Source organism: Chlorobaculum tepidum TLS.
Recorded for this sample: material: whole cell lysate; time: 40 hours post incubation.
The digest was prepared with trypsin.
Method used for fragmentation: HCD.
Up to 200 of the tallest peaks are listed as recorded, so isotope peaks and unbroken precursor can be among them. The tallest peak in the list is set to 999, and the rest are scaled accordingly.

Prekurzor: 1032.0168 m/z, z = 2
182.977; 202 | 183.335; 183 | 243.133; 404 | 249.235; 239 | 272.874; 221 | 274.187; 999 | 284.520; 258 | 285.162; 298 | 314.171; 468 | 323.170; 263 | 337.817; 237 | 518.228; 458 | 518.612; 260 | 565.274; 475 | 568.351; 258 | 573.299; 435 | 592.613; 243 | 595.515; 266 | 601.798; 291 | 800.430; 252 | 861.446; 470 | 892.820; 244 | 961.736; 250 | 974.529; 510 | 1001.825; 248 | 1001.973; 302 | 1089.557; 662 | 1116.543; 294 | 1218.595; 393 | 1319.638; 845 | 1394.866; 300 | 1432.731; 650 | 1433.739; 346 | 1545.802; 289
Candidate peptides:
- LEALGM[Oxidation]ETIDIPAFEELR: 90%
PTMs: oxidation on M6
Molecular formula: C91H147N21O31S
Monoisotopic mass: 2062.0293 Da
Precursor mass error: -4.9 ppm
Intensity explained: 28%
Bonds covered: 6 of 17
Protein match: 4-hydroxy-3-methylbut-2-enyl diphosphate reductase (ispH, Q8KFN9)
Residues: 49-66
Observed mass: 2062.019 Da
Assigned peaks:
| m/z | ion |
|---|---|
| 243.13 | b2 |
| 314.17 | b3 |
| 861.45 | y7 |
| 974.53 | y8 |
| 1089.56 | y9 |
| 1432.73 | y12 |
| 1433.74 | y12 isotope |